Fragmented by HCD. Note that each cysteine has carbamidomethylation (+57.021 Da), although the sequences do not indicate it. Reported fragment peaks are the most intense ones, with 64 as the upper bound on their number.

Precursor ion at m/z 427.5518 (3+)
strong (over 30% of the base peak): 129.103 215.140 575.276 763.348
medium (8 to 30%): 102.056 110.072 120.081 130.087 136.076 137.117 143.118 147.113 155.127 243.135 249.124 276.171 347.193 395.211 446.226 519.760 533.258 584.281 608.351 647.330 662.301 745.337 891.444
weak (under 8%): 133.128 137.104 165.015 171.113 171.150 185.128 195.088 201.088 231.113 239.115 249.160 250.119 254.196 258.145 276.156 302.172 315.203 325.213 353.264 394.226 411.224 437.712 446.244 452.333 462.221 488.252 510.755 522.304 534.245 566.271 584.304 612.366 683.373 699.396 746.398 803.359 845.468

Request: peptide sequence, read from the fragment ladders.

Neutral precursor mass: 1279.634 Da, from m/z 427.5518 at charge 3+.

y series, reading in from the C-terminus, initial value water plus a proton (19.018):
y1 147.113: +128.095 = K
y2 276.156: +129.043 = E
y3 347.193: +71.037 = A
y4 462.221: +115.028 = D
y5 533.258: +71.037 = A
y6 662.301: +129.043 = E
y7 763.348: +101.047 = T
y8 891.444: +128.096 = K
What is left from the last y ion to MH+: 389.20 = an open gap

So far the sequence reads (389.20 Da)KTEADAEK, with masses in place of the unread parts.

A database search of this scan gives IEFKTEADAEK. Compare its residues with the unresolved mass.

389.20: IEF, 389.195 by calculation
Its calculated mass is 1279.630 Da, and the precursor gives 1279.634.

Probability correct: 99%
Peak assignments: 147.113 -> y1, 276.156 -> y2, 347.193 -> y3, 462.221 -> y4, 533.258 -> y5, 662.301 -> y6, 763.348 -> y7, 891.444 -> y8, 446.226 -> y8++, 519.760 -> y9++, 584.281 -> y10++, 243.135 -> b2, 129.103 -> y1-H2O, 130.087 -> y1-NH3, 258.145 -> y2-H2O, 745.337 -> y7-H2O, 437.712 -> y8-NH3++, 510.755 -> y9-H2O++, 575.276 -> y10-H2O++, 215.140 -> a2, 201.088 -> internal EA, 276.171 -> internal FK, 102.056 -> E immonium, 120.081 -> F immonium